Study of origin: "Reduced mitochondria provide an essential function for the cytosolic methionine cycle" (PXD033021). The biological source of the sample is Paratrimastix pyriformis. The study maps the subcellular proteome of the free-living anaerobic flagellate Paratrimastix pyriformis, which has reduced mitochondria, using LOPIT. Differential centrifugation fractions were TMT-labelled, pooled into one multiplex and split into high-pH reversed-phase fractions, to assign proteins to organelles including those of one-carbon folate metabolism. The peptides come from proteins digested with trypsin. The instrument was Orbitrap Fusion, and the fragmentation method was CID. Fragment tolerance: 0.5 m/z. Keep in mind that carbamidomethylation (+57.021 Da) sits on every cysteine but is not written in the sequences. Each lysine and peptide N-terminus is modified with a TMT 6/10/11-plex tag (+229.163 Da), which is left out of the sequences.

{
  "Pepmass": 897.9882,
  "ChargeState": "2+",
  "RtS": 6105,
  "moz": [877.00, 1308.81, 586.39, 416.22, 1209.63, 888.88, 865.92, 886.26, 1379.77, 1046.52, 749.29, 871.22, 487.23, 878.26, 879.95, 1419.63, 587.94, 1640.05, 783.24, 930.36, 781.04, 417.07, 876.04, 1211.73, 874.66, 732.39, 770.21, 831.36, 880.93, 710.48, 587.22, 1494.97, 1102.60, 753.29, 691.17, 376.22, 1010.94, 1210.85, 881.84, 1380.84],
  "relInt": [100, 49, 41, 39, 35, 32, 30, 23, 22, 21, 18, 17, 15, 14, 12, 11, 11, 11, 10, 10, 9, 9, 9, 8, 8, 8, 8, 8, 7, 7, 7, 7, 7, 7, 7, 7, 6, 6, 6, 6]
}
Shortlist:
* ADAPGQ[Deamidated]FEYPIK - 0.95
Elemental formula: C78[13C]8H129N15[15N]2O24
Calculated mass: 1793.9605 Da
Intensity explained: 54%
Bond coverage: 9 of 11
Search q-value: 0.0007
Organism: Paratrimastix pyriformis
Fragment assignments: y1+ (376.22) | b2+ (416.22) | b2+ isotope (417.07) | b3+ (487.23) | y3+ (586.39) | y3+ isotope (587.22) | y4-NH3+ (732.39) | y4+ (749.29) | b6-NH3+ (753.29) | b6+ (770.21) | y5+ (878.26) | parent-H2O++ (888.88) | b8+ (1046.52) | b9+ (1209.63) | y8+ (1211.73) | y9+ (1308.81) | y10+ (1379.77) | y10+ isotope (1380.84) | b11+ (1419.63) | y11+ (1494.97)